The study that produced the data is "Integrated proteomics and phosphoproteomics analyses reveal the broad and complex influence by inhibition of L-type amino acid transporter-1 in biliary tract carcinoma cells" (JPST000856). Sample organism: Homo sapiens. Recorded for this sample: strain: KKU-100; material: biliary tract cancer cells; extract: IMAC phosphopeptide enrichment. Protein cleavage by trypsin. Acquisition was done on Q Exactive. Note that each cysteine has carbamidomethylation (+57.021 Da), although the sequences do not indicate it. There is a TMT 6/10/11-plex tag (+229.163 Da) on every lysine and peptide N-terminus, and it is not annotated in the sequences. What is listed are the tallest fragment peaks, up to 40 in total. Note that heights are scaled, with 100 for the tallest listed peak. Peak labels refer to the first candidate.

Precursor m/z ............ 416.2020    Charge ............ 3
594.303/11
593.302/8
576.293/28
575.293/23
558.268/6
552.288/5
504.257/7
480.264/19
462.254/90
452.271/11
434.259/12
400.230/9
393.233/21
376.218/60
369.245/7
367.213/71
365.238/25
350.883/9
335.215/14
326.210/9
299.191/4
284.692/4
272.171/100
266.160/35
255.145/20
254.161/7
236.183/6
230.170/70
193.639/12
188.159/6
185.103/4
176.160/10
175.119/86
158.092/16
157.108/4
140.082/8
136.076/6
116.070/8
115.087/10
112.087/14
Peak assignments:
ion	m/z
imm R-NH3	112.087
y1-H2O	157.108
y1-NH3	158.092
y1	175.119
b1²⁺	193.639
whole tag	230.170
y2-H2O	254.161
y2-NH3	255.145
y2	272.171
b3-H3PO4²⁺	284.692
y3	400.230
Peptide candidates: {"RLS(ph)T(ph)QPR": "low", "RLS(ph)T(ph)PQR": "very low"}
Precursor neutral mass: 1245.584 Da